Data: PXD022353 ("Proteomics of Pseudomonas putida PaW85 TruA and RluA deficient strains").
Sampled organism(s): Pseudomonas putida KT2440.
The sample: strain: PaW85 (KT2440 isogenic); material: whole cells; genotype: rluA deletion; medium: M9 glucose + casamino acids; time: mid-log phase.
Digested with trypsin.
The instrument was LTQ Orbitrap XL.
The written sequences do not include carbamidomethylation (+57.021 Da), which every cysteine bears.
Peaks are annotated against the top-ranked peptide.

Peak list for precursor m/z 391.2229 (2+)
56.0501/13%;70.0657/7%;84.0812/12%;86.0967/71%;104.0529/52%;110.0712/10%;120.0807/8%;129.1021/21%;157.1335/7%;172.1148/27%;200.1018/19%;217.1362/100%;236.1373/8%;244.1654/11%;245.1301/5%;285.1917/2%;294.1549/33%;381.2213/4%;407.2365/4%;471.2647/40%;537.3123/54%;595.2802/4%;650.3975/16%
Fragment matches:
70.0657  P immonium
84.0812  K-NH3 immonium
86.0967  L/I immonium
104.0529  M immonium
110.0712  H immonium
129.1021  y(1)-H2O
217.1362  a(2)
244.1654  y(2)
245.1301  b(2)
294.1549  GVH internal
381.2213  y(3)
407.2365  IGVH internal
537.3123  y(5)
650.3975  y(6)
Top candidate: MIGVHPK, secure, 98%
Molecular formula: C35H60N10O8S; Theoretical neutral mass: 780.4316 Da; Bonds covered: 4 of 6; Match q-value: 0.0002; Protein match: Phosphoenolpyruvate synthase (ppsA, Q88L53); Protein's organism: Pseudomonas putida; Neutral mass: 780.431 Da; Order not shown by the fragments: G3-V4, P6-K7